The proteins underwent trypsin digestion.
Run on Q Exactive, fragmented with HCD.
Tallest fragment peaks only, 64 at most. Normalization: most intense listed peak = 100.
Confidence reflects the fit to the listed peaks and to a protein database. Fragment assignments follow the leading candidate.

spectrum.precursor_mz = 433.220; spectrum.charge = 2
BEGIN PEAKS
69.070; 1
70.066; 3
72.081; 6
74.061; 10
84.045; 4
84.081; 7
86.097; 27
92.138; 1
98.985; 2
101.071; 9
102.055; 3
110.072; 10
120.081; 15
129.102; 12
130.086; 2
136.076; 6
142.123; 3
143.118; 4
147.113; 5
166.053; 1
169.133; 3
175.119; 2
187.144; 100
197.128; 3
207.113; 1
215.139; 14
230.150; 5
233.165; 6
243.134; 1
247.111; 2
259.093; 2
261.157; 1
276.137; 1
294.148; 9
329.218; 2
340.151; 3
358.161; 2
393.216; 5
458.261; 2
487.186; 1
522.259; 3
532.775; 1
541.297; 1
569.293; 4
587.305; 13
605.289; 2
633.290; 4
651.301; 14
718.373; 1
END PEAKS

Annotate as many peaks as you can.
72.081	immonium V
74.061	a1
84.045	immonium E-H2O
84.081	immonium K-NH3
86.097	immonium L/I
102.055	immonium E
129.102	y1-H2O
130.086	y1-NH3
147.113	y1
187.144	a2
197.128	b2-H2O
215.139	b2
230.150	y2-CH4SO
243.134	int IE
247.111	int VM[Oxidation]
259.093	int EE
276.137	y2-H2O
294.148	y2
329.218	y3-CH4SO
340.151	int EEV-H2O
358.161	int EEV
393.216	y3
458.261	y4-CH4SO
522.259	y4
587.305	y5-CH4SO
633.290	y5-H2O
651.301	y5

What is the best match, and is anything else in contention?
TIEEVM[Oxidation]K [secure]

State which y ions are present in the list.
y1, y2, y3, y4 and y5.